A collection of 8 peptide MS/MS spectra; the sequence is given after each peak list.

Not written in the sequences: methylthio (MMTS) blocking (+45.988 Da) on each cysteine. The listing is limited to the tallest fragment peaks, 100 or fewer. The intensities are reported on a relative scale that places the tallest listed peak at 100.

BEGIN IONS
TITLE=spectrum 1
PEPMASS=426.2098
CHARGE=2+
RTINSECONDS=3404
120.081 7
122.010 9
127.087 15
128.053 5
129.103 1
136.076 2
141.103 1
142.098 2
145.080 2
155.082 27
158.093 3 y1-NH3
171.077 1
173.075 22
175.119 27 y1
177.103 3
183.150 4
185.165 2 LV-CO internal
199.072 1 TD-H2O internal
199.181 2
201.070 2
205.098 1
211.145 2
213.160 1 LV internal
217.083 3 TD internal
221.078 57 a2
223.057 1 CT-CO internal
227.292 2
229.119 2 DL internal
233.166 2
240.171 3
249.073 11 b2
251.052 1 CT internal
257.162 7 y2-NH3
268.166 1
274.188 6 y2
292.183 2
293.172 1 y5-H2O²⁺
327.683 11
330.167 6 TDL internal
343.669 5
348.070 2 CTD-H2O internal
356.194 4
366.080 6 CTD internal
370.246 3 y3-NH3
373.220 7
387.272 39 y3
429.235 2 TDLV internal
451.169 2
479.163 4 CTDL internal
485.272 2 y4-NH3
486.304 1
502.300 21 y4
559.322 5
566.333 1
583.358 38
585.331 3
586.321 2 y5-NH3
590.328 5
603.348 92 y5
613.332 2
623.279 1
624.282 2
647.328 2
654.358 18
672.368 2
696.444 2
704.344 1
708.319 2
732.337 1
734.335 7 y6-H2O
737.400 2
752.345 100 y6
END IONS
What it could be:
- VCTDLVR: high
Error: +1.1 ppm; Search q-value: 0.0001

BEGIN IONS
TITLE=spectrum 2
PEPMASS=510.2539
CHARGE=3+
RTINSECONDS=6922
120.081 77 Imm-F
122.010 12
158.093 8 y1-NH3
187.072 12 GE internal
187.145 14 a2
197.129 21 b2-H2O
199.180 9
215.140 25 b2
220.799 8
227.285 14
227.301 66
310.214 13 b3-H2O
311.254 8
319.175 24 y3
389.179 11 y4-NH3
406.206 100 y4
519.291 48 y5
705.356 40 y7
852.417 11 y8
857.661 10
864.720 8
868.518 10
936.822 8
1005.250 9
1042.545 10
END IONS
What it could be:
- ITLISCFGEISGSR: fairly high
Error: -1.7 ppm; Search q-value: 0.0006

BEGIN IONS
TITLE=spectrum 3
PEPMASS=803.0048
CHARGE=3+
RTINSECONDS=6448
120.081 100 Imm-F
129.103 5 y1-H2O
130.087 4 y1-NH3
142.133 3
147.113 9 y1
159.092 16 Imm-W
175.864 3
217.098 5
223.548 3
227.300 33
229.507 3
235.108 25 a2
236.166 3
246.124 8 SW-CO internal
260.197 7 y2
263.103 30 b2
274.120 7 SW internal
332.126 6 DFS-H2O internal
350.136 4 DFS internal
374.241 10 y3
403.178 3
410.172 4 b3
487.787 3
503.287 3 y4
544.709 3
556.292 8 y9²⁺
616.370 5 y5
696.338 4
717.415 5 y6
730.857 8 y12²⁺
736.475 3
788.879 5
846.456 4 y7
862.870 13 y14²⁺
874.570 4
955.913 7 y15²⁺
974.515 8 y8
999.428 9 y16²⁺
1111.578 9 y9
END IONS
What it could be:
- FDFSWCDADYHQETLENLK: high
Error: -0.3 ppm; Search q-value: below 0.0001

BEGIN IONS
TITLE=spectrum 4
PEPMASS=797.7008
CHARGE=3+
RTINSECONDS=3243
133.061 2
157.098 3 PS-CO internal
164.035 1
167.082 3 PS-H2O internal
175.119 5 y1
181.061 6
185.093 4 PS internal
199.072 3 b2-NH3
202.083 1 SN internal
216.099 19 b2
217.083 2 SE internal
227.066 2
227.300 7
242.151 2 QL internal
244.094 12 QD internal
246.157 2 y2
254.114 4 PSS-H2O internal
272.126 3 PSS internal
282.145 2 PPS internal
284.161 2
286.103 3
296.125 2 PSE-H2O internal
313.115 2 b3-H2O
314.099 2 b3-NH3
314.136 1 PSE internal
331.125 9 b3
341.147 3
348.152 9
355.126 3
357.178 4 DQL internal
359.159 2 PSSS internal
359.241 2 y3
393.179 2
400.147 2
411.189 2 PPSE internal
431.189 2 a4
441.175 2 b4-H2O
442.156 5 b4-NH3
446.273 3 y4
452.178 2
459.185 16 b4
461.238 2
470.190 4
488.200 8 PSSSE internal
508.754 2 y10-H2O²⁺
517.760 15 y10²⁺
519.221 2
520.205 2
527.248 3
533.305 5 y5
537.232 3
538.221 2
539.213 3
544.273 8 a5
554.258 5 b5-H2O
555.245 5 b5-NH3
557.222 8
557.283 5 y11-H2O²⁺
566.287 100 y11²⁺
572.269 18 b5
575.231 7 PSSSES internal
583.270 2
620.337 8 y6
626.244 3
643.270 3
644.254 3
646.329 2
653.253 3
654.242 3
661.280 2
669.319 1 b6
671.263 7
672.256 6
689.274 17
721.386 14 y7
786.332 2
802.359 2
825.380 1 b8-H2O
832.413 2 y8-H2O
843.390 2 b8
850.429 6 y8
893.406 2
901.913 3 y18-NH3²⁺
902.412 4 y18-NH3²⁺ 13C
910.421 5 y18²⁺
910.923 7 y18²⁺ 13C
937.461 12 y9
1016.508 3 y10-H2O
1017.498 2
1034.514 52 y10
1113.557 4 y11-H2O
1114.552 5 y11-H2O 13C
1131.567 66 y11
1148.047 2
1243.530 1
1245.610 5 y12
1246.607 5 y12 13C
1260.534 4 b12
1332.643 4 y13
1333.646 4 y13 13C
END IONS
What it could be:
- SQDQLPSSSESNPPSETSSSLAR: high
Error: -1.2 ppm; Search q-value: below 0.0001

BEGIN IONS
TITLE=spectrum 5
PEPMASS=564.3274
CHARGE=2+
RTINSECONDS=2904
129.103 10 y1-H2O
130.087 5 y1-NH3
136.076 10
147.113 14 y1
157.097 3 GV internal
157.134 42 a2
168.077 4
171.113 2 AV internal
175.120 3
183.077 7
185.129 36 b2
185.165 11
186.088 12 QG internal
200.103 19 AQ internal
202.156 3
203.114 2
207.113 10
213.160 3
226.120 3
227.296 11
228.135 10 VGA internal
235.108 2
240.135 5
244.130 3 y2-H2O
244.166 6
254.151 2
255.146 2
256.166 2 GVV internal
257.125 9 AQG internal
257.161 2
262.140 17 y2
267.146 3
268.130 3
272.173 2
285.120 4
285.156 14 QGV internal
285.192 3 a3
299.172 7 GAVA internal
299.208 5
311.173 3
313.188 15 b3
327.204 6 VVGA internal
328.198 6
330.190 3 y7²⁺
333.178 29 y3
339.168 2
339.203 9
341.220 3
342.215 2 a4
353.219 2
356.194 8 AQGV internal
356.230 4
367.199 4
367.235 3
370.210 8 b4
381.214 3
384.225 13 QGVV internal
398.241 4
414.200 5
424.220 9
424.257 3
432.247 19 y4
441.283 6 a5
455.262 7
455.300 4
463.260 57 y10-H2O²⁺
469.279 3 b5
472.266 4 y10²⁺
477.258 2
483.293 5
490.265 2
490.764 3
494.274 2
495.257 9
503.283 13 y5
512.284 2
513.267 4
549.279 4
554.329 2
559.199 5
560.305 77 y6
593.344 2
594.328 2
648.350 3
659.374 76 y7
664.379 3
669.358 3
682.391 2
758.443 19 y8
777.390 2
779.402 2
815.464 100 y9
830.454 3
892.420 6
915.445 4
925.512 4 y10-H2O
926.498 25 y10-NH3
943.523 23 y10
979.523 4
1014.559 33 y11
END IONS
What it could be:
- IAQGVVGAVADK: fairly high
Error: +5.0 ppm; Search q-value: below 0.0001

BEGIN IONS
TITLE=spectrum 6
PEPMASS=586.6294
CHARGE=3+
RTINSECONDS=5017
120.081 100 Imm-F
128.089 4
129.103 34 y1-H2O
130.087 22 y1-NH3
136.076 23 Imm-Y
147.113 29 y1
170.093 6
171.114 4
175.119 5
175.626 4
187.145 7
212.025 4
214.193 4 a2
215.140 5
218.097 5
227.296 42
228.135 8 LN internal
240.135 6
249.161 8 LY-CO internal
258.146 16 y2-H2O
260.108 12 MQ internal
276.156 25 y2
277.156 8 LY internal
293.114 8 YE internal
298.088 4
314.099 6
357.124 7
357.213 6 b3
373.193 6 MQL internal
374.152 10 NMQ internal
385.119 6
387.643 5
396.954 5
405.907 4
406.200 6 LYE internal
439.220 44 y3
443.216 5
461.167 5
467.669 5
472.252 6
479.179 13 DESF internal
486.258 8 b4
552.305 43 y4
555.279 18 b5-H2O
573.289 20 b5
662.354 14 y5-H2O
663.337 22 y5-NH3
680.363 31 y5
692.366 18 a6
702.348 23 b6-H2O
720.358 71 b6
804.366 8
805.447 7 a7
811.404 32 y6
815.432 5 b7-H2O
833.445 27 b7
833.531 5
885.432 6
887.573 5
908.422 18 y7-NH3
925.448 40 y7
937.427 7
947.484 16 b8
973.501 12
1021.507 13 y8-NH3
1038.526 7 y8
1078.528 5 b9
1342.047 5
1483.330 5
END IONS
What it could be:
- KLDESFLNMQLYEK: high
Error: -2.4 ppm; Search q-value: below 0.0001

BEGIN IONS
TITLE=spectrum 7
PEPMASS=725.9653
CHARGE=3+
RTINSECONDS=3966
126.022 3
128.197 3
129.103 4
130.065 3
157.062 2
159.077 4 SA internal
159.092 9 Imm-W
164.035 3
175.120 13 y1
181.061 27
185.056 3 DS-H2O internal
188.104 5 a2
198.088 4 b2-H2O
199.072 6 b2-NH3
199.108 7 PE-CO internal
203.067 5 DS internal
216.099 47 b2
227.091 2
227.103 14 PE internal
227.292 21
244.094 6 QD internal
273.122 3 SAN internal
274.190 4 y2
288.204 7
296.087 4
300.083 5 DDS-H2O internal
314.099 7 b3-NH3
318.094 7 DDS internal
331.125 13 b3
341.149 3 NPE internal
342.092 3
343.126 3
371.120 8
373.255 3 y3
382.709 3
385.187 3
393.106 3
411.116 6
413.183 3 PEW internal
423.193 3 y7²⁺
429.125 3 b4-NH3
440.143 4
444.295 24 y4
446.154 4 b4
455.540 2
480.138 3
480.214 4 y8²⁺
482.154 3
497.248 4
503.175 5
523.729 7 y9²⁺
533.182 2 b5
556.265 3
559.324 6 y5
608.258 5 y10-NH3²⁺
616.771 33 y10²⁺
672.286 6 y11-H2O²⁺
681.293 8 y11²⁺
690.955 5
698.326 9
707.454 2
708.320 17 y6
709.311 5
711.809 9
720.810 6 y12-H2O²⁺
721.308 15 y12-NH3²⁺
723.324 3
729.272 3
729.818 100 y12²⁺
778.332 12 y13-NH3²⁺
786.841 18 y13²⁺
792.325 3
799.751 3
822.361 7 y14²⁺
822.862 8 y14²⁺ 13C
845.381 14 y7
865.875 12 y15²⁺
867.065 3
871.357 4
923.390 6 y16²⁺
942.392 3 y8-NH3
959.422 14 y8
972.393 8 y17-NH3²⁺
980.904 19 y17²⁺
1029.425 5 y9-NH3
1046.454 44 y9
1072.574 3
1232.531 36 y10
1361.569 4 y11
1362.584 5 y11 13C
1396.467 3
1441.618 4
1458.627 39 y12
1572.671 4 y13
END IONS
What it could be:
- SQDDSANPEWSNHCDAVVR: high
Error: -0.2 ppm; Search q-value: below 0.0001

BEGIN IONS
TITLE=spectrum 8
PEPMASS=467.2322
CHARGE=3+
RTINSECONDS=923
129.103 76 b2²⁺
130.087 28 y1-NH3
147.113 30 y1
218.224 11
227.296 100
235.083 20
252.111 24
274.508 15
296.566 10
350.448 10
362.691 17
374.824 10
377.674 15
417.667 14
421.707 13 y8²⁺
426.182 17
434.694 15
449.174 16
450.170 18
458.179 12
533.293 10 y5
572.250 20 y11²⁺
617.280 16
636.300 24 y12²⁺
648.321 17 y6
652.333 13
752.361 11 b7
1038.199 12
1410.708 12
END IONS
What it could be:
- KKGEDGHDSGLEK: high
Error: +0.6 ppm; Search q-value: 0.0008

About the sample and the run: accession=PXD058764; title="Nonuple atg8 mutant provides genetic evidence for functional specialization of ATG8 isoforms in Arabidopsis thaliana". The biological source of the sample is Arabidopsis thaliana. Experimental condition: strain: Col-0; material: seedlings, 7-day-old; extract: streptavidin pull-down of biotinylated proteins, on-bead trypsin digest. Proteins were subjected to digestion with trypsin. Which instrument and fragmentation? Orbitrap Exploris 480 and HCD.